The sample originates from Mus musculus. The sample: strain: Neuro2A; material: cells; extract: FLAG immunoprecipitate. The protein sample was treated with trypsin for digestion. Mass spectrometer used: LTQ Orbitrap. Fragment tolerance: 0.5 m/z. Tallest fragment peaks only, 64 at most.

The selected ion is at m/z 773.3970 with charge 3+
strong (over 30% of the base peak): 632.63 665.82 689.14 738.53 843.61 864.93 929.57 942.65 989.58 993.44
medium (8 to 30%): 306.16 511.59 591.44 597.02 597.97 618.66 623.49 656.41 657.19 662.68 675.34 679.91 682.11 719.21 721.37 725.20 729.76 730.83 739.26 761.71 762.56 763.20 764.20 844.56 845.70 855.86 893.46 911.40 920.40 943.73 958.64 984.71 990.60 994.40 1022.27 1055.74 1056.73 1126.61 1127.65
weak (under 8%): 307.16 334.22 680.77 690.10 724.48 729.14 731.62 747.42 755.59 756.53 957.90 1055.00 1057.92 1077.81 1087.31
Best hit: [+57.0215]-YLKEGEPDHHIVPNVEKEK
Confidence in the match: 0.65
Other contenders: something else, probability 0.35
Neutral mass: 2317.169 Da
Peak assignments:
  334.22 b2
  591.44 b4
  597.02 y10++
  623.49 b10-H2O++
  632.63 b10++
  662.68 y17+++
  665.82 y11++
  679.91 b11-H2O++
  682.11 b17+++
  689.14 b11++
  738.53 b12++
  843.61 y7
  844.56 y7 isotope
  864.93 y15++
  893.46 b15++
  942.65 y8
  943.73 y8 isotope
  989.58 b8
  990.60 b8 isotope
  993.44 y17++
  1022.27 b17++
  1055.74 y9
  1056.73 y9 isotope
  1077.81 b18-H2O++
  1126.61 b9
  1127.65 b9 isotope